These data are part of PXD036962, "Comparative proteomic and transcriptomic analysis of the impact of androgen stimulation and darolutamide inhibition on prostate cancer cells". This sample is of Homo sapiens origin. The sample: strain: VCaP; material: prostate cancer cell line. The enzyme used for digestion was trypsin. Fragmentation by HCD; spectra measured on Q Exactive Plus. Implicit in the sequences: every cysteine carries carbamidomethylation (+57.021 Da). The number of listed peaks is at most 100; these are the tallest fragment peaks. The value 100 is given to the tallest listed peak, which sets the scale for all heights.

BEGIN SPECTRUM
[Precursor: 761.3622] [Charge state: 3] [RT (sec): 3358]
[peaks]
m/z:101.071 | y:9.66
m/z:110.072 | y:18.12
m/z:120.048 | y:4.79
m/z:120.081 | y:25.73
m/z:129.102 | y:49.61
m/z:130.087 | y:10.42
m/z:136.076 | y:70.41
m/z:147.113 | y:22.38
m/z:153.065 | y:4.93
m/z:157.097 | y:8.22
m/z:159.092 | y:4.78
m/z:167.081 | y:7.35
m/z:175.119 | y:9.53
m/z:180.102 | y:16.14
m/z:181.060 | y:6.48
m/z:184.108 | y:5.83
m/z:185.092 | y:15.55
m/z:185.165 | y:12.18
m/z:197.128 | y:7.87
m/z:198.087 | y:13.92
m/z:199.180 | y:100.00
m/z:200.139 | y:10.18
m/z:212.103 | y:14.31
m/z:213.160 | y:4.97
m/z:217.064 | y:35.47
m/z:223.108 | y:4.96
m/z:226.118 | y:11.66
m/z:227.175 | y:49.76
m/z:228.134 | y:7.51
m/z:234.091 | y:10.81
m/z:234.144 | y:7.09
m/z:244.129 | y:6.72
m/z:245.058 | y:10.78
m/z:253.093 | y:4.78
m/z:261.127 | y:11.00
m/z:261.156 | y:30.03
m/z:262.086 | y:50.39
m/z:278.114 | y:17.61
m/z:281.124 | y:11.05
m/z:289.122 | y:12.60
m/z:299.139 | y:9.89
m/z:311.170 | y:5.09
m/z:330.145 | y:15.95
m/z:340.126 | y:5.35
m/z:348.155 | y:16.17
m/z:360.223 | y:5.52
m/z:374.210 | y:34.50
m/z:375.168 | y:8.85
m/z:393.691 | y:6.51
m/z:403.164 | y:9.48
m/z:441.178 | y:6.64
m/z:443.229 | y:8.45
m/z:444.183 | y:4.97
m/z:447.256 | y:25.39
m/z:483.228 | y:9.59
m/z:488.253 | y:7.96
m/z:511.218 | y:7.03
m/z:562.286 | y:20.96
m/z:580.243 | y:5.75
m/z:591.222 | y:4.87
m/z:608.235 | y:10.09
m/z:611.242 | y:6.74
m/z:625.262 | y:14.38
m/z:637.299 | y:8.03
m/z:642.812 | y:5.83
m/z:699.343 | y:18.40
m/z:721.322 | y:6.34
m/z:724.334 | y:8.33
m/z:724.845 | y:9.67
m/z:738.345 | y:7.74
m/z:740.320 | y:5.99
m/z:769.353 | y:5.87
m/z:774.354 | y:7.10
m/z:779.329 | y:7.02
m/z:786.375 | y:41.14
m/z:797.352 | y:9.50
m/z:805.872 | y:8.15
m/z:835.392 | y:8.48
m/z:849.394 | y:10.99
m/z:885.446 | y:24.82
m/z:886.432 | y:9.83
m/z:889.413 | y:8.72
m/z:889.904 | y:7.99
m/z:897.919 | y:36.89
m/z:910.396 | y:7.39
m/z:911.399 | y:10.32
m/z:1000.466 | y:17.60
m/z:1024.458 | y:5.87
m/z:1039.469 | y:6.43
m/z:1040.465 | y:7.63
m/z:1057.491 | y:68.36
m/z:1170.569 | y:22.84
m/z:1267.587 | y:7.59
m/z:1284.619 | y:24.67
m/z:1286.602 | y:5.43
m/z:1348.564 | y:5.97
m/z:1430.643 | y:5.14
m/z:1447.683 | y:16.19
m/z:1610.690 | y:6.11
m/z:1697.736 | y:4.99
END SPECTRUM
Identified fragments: 147.113 -> y1; 261.156 -> y2; 360.223 -> y3; 447.256 -> y4; 562.286 -> y5; 699.343 -> y6; 786.375 -> y7; 393.691 -> y7^2; 885.446 -> y8; 443.229 -> y8^2; 1000.466 -> y9; 1057.491 -> y10; 1170.569 -> y11; 1284.619 -> y12; 642.812 -> y12^2; 1447.683 -> y13; 805.872 -> y14^2; 849.394 -> y15^2; 897.919 -> y16^2; 227.175 -> b2; 374.210 -> b3; 488.253 -> b4; 129.102 -> y1-H2O; 130.087 -> y1-NH3; 244.129 -> y2-NH3; 769.353 -> y7-NH3; 1040.465 -> y10-NH3; 1267.587 -> y12-NH3; 1430.643 -> y13-NH3; 889.413 -> y16-NH3^2; 199.180 -> a2; 157.097 -> internal PS-CO; 167.081 -> internal PS-H2O; 184.108 -> internal NP-CO; 185.092 -> internal PS; 200.139 -> internal NL-CO; 212.103 -> internal NP; 228.134 -> internal NL; 234.091 -> internal M[Oxidation]N-CO; 253.093 -> internal HD; 261.127 -> internal IM[Oxidation]; 262.086 -> internal M[Oxidation]N; 278.114 -> internal YN; 330.145 -> internal PSY-H2O; 340.126 -> internal SHD; 348.155 -> internal PSY; 375.168 -> internal IM[Oxidation]N; 441.178 -> internal YYN; 511.218 -> internal PSYY; 625.262 -> internal PSYYN; 738.345 -> internal PSYYNL; 110.072 -> H immonium; 136.076 -> Y immonium
Ranking:
- LIM[Oxidation]NPSYYNLGDVSHDSVNK	99%
Modifications: oxidation on M3
Formula: C99H152N26O34S
Intensity explained: 71%
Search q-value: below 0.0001
Observed mass: 2281.065 Da